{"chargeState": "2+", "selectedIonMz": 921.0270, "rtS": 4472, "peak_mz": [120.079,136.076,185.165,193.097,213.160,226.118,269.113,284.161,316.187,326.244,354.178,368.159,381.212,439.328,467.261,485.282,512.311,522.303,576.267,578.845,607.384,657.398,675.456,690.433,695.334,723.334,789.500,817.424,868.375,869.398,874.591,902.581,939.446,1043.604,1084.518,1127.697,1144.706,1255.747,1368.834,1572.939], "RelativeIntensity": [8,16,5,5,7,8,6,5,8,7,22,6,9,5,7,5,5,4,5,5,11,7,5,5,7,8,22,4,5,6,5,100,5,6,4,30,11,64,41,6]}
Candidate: VLLLVHNLPQQLFGYS 0.99
PTMs: none | Bonds covered: 10 of 15 | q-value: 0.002 | Protein: Cell adhesion molecule CEACAM1 (CEACAM1, P13688) | Species: Homo sapiens | Neutral mass: 1840.039 Da
Matched peaks:
- immonium F, 120.079
- immonium Y, 136.076
- a2, 185.165
- b2, 213.160
- int. PQ, 226.118
- y2, 269.113
- b3, 326.244
- int. PQQ, 354.178
- int. FGY, 368.159
- b4, 439.328
- int. LPQQ, 467.261
- b6, 675.456
- b7, 789.500
- a8, 874.591
- b8, 902.581
- b10, 1127.697
- b11, 1255.747
- b12, 1368.834
- b14, 1572.939

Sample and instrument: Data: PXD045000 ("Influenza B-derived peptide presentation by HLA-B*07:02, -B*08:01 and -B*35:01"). Sample species: Homo sapiens. Conditions of this sample: strain: C1R.B*35:01; material: B-lymphoblastoid cells; genotype: transfected with HLA-B*35:01; treatment: uninfected; extract: HLA class I peptides immunopurified with W6/32 antibody; fraction: pool 2. Protease: none. Instrument = Q Exactive.